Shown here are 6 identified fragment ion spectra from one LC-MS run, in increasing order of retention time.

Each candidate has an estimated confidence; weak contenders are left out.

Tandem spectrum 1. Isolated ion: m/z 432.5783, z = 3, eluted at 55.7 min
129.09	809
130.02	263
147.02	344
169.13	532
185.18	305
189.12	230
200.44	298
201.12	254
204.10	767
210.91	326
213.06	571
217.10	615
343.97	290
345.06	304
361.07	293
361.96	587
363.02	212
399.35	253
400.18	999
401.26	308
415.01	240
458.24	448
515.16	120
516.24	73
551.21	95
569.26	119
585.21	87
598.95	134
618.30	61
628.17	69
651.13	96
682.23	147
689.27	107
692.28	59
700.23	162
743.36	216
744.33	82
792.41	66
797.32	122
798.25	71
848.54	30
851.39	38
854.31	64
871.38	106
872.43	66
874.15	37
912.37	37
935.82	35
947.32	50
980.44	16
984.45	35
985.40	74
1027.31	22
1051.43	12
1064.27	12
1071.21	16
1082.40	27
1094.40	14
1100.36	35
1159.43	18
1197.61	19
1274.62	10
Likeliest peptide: VPDLKDLDPVGK 0.99
Ions assigned: [(129.09, "y1-H2O+"), (147.02, "y1+"), (169.13, "a2+"), (200.44, "y4++"), (204.10, "y2+"), (213.06, "b4++"), (400.18, "y4+"), (401.26, "y4+ M+1"), (515.16, "y5+"), (598.95, "y11++"), (628.17, "y6+"), (743.36, "y7+"), (744.33, "y7+ M+1"), (871.38, "y8+"), (872.43, "y8+ M+1"), (984.45, "y9+")]

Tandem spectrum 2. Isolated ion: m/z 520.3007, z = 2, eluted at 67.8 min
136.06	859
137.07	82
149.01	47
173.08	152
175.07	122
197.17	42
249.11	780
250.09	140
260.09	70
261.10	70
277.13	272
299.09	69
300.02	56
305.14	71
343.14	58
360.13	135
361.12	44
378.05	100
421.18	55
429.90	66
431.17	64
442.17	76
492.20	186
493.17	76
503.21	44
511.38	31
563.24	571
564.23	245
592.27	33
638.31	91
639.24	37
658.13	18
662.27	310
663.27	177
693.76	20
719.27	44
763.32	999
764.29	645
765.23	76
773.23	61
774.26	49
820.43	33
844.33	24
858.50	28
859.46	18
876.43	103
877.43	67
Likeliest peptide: YLTVAAVFR 0.98
Ions assigned: [(175.07, "y1+"), (249.11, "a2+"), (260.09, "b2-NH3+"), (277.13, "b2+"), (305.14, "y2-NH3+"), (360.13, "b3-H2O+"), (378.05, "b3+"), (421.18, "y3+"), (492.20, "y4+"), (493.17, "y4+ M+1"), (511.38, "p-H2O++"), (563.24, "y5+"), (564.23, "y5+ M+1"), (662.27, "y6+"), (663.27, "y6+ M+1"), (763.32, "y7+"), (764.29, "y7+ M+1"), (858.50, "y8-H2O+"), (876.43, "y8+"), (877.43, "y8+ M+1")]

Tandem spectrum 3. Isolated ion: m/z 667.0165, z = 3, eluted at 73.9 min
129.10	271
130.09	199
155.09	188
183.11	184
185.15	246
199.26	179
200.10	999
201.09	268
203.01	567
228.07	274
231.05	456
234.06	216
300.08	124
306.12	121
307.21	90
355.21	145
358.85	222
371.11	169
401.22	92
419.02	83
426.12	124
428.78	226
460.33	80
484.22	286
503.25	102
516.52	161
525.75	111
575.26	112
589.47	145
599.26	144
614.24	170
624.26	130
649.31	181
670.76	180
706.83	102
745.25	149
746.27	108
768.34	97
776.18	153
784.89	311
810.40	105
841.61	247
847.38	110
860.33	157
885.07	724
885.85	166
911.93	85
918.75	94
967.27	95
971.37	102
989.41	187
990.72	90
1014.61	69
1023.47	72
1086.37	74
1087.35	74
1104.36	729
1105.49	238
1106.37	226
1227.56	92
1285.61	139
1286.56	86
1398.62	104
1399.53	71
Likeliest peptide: TESIDLLTRELEDIHSK 0.99
Ions assigned: [(129.10, "y1-H2O+"), (203.01, "a2+"), (231.05, "b2+"), (234.06, "y2+"), (300.08, "b3-H2O+ or y5++"), (371.11, "y3+"), (484.22, "y4+"), (589.47, "b15+++"), (599.26, "y5+"), (614.24, "y10++"), (670.76, "y11++"), (784.89, "y13++"), (841.61, "y14++ or y7+"), (885.07, "y15++"), (1227.56, "y10+")]

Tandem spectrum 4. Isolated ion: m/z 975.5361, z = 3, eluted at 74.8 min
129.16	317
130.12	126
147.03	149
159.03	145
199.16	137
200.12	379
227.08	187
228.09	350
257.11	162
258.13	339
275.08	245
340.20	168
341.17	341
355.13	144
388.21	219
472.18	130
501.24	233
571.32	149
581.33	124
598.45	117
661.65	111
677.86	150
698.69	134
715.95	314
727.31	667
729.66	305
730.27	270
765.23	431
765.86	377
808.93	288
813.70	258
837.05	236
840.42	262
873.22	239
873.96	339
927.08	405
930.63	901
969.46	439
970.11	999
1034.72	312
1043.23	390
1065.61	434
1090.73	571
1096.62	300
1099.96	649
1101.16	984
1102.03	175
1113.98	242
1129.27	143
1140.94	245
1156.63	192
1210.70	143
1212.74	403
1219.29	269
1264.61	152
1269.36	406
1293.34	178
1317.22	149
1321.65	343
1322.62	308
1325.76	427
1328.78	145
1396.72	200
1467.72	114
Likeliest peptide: RIPVQAVWAGWGHASENPKLPELLQK 0.99
Protein match: acetyl-CoA carboxylase (LOC108715603, A0A1L8HZX3); Location: 301-326
Ions assigned: [(129.16, "a1+"), (147.03, "y1+"), (159.03, "imm W"), (257.11, "y2-H2O+"), (275.08, "y2+"), (388.21, "y3+"), (501.24, "y4+"), (661.65, "b12++"), (698.69, "y12++"), (727.31, "y6+"), (729.66, "b13++"), (765.23, "b14++"), (808.93, "b15++ or b22+++"), (840.42, "y7+"), (873.22, "b16++"), (927.08, "b25+++"), (930.63, "b17++"), (969.46, "p-H2O+++"), (1043.23, "b19++"), (1065.61, "y9+"), (1090.73, "b20-H2O++"), (1099.96, "b20++"), (1212.74, "b22++"), (1264.61, "b11+"), (1269.36, "b23++"), (1321.65, "b12+"), (1322.62, "b12+ M+1"), (1325.76, "b24++")]

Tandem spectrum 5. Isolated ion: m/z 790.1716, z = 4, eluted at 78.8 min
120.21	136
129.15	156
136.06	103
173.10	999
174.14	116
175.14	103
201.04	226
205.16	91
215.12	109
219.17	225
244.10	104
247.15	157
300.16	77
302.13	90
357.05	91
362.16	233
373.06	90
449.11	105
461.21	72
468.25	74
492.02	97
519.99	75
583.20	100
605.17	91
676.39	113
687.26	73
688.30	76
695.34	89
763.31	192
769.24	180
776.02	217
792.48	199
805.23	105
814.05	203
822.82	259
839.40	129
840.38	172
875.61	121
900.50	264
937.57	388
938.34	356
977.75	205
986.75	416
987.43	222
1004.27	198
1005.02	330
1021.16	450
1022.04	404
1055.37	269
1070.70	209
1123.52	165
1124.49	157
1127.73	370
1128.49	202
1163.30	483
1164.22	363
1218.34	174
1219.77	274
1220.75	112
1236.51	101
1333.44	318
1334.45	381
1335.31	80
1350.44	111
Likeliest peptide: SIFGEDALANVSIEKPIHLGPEASVTGHIR 0.98
Protein match: Coatomer subunit beta (copb1.S, Q498K6); Location: 899-928
Ions assigned: [(120.21, "imm F"), (173.10, "a2+"), (201.04, "b2+"), (583.20, "y5+"), (687.26, "y13++"), (769.24, "y7+"), (776.02, "y22+++"), (792.48, "y15++"), (840.38, "y8+"), (875.61, "y25+++"), (937.57, "y27+++"), (977.75, "y18++"), (986.75, "y28+++"), (1021.16, "y19++"), (1070.70, "y20++"), (1123.52, "y11+"), (1127.73, "y21++"), (1163.30, "y22++"), (1219.77, "y23++"), (1236.51, "y12+")]

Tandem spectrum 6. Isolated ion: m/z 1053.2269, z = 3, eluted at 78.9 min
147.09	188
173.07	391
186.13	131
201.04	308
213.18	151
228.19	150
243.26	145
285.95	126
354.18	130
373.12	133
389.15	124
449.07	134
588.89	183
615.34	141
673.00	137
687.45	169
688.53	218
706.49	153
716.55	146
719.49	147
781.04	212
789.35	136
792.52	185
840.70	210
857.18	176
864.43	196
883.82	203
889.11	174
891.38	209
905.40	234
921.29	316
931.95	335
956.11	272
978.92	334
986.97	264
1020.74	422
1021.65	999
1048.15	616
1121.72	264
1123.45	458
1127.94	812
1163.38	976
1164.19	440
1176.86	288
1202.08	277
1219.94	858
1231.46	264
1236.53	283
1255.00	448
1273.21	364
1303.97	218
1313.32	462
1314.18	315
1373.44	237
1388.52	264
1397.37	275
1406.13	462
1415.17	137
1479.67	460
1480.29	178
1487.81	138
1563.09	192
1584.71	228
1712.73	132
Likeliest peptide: SIFGEDALANVSIEKPIHLGPEASVTGHIR 0.90
Protein match: Coatomer subunit beta (copb1.S, Q498K6); Location: 899-928
Ions assigned: [(173.07, "a2+"), (201.04, "b2+"), (213.18, "y3++"), (687.45, "y13++"), (792.52, "y15++"), (883.82, "b17-H2O++"), (921.29, "y17++"), (1020.74, "y19++"), (1123.45, "y11+"), (1127.94, "y21++"), (1163.38, "y22++"), (1219.94, "y23++"), (1236.53, "y12+"), (1255.00, "y24++"), (1373.44, "y13+"), (1406.13, "y27++"), (1479.67, "y28++")]

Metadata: Organism(s): Xenopus laevis. Recorded for this sample: material: egg extract; extract: biotinylated H3.3 N-terminal tail peptide pull-down, streptavidin beads. The digest was prepared with trypsin. For these measurements the instrument was Orbitrap Fusion and fragmentation was done by HCD. Fragment tolerance: 0.5 m/z.